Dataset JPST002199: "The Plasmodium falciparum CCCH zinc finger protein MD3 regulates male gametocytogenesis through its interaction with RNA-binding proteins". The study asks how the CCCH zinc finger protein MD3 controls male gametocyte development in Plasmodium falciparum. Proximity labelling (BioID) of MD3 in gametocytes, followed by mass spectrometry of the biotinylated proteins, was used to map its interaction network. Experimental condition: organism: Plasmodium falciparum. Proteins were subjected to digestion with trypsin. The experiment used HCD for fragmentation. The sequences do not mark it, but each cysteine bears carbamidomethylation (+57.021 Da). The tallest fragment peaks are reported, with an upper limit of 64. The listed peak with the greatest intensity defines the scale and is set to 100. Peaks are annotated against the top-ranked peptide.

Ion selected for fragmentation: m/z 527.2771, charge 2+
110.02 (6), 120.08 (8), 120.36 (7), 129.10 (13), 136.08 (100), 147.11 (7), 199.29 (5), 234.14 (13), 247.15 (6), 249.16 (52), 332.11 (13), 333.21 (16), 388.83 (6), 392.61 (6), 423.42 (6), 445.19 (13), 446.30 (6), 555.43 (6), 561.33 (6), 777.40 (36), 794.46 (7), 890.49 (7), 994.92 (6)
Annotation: 129.10 [y1-H2O], 136.08 [imm Y], 147.11 [y1], 234.14 [y2], 249.16 [a2], 332.11 [SED internal], 333.21 [y3], 445.19 [LSED internal], 446.30 [y4], 561.33 [y5], 777.40 [y7], 890.49 [y8]
Proposed peptide: YLSEDIVSK (0.99)
Precursor error: +0.6 ppm; Share of listed intensity explained: 81%; Neutral mass: 1052.540 Da